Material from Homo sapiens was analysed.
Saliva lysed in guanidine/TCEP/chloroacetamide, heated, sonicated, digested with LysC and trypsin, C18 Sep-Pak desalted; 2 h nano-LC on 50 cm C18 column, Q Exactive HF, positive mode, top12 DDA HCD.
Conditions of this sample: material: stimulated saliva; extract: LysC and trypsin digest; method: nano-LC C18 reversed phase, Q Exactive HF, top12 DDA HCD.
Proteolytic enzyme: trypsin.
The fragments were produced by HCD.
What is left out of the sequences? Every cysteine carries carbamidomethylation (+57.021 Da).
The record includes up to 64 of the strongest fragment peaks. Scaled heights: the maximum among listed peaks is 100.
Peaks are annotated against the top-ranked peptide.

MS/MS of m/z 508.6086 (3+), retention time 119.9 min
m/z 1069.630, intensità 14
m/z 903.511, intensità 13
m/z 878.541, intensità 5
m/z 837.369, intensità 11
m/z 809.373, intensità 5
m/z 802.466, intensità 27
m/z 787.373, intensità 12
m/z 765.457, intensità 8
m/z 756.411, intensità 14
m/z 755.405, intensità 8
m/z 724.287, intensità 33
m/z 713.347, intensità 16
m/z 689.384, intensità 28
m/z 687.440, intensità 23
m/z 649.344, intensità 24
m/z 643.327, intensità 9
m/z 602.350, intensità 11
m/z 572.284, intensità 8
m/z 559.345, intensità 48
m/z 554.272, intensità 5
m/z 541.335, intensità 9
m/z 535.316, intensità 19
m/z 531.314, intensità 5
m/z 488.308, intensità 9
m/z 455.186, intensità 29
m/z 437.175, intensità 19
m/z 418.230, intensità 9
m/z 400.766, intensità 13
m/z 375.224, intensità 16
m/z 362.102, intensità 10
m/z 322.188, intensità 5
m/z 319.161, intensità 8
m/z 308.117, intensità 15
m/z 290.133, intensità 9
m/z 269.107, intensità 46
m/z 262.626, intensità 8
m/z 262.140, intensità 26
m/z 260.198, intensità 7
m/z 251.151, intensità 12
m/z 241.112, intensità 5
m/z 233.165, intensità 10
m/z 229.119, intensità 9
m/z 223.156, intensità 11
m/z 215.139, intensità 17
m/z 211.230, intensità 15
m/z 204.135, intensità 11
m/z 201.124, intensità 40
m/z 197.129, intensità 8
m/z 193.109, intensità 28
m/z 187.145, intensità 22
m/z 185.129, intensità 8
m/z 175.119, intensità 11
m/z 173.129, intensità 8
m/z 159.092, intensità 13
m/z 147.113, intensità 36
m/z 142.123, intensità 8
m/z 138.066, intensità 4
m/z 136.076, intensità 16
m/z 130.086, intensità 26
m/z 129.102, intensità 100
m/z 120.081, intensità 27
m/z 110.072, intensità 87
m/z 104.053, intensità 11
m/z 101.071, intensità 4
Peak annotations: 129.102 is y1-H2O; 110.072 is immonium H; 559.345 is y5; 269.107 is b2; 201.124 is internal DI-CO; 147.113 is y1; 724.287 is b6; 455.186 is b3; 130.086 is y1-NH3; 262.140 is y2; 687.440 is y6; 535.316 is y10++; 437.175 is b3-H2O; 375.224 is y3; 1069.630 is y10; 159.092 is immonium W; 400.766 is y7++; 837.369 is b7; 104.053 is immonium M; 541.335 is y5-H2O; 229.119 is internal DI; 488.308 is y4; 185.129 is internal AI; 241.112 is a2; 809.373 is a7
First choice: HMWPGDIKAILDK (confidence 99%)
Modifications: none | Formula: C70H110N18O18S | Monoisotopic mass: 1522.7966 Da | Mass error: +4.8 ppm | Share of listed intensity explained: 58% | Precursor neutral mass: 1522.804 Da